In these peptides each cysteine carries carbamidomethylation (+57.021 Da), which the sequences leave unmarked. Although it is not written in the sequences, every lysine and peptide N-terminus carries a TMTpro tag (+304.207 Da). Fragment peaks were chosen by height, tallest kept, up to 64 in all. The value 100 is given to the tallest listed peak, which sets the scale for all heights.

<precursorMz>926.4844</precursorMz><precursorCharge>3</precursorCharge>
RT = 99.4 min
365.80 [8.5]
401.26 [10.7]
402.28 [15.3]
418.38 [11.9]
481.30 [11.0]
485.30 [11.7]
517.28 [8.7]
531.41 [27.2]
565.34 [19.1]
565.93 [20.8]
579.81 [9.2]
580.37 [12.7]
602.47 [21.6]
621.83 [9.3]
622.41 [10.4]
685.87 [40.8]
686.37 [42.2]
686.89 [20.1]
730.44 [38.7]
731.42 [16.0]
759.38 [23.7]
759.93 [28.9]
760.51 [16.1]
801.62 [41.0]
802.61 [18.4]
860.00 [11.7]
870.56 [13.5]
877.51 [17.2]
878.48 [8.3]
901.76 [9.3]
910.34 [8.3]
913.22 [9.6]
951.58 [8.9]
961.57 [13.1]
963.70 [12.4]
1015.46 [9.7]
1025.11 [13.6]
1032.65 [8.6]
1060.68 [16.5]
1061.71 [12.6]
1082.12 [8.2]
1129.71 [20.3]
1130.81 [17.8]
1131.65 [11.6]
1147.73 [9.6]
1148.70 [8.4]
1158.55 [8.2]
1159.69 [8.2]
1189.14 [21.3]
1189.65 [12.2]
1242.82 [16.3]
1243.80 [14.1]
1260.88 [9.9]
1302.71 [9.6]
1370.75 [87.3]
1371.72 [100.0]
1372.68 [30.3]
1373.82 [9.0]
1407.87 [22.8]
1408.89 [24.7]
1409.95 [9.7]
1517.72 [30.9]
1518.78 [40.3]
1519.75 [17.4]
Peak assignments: y6 2+ or b4 2+ at 365.80 | y3 at 402.28 | b1 at 418.38 | y4 at 517.28 | b2 at 531.41 | y10 2+ at 579.81 | b3 at 602.47 | y12 2+ at 685.87 | y6 at 730.44 | y6 iso1 at 731.42 | y13 2+ at 759.38 | b5 or b12-H2O 2+ at 801.62 | y7 at 877.51 | y7 iso1 at 878.48 | b6 at 961.57 | a7 at 1032.65 | b7 at 1060.68 | b7 iso1 at 1061.71 | b8-H2O at 1129.71 | b8-H2O iso1 at 1130.81 | b8 at 1147.73 | b8 iso1 at 1148.70 | y10 at 1158.55 | b9-H2O at 1242.82 | b9 at 1260.88 | y12 at 1370.75 | b10 at 1407.87 | b10 iso1 at 1408.89 | y13 at 1517.72
Plausible peptides:
  LIAQACVSIFPDSGHFNVDNIR [secure]
Molecular formula: C117[13C]7H194N32[15N]2O36S | Calculated mass: 2776.4291 Da | Precursor error: +0.8 ppm | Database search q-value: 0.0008 | Precursor neutral mass: 2776.431 Da | Order taken from the database: Q4-C6, P11-D12, S13-H15, N17-V18, N20-R22

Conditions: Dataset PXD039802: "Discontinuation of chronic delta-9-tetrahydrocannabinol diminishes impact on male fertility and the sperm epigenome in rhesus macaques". Sample from Macaca mulatta. Experimental condition: run type: fraction series; material: seminal fluid; mixed conditions: pre-THC, moderate THC, heavy THC and post-discontinuation samples plus pooled reference. Protein digestion was performed with trypsin. Instrument: Orbitrap Fusion. Fragments were measured at unit resolution, so match them within 0.5 m/z.